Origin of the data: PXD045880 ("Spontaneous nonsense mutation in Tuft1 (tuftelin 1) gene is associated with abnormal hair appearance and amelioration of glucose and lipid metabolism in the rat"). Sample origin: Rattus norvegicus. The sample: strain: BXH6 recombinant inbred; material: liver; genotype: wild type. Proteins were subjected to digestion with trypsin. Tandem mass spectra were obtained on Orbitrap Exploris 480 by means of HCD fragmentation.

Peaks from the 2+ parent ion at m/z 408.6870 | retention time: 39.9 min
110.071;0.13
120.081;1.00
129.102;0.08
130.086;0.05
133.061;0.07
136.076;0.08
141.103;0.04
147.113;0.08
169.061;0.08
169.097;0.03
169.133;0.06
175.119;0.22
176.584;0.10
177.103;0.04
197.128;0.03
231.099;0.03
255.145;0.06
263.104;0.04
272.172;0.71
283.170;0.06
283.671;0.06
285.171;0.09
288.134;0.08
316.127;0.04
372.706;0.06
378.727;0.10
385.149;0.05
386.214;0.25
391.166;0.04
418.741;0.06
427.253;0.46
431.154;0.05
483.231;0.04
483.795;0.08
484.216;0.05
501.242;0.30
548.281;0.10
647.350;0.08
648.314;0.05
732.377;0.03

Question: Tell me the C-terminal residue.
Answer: It is arginine (R).

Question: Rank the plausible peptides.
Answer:
1. [Gln->pyro-Glu]-QGFDNPR [99%]

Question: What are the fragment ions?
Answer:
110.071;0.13 [?]
120.081;1.00 [imm. F]
129.102;0.08 [?]
130.086;0.05 [?]
133.061;0.07 [?]
136.076;0.08 [?]
141.103;0.04 [?]
147.113;0.08 [?]
169.061;0.08 [b2]
169.097;0.03 [?]
169.133;0.06 [?]
175.119;0.22 [y1]
176.584;0.10 [?]
177.103;0.04 [?]
197.128;0.03 [?]
231.099;0.03 [?]
255.145;0.06 [y2-17]
263.104;0.04 [int(FD)]
272.172;0.71 [y2]
283.170;0.06 [?]
283.671;0.06 [?]
285.171;0.09 [?]
288.134;0.08 [a3]
316.127;0.04 [b3]
372.706;0.06 [?]
378.727;0.10 [?]
385.149;0.05 [?]
386.214;0.25 [y3]
391.166;0.04 [?]
418.741;0.06 [?]
427.253;0.46 [?]
431.154;0.05 [b4]
483.231;0.04 [y4-18]
483.795;0.08 [?]
484.216;0.05 [y4-17]
501.242;0.30 [y4]
548.281;0.10 [?]
647.350;0.08 [?]
648.314;0.05 [y5]
732.377;0.03 [?]

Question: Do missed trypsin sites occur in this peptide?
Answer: No site was missed.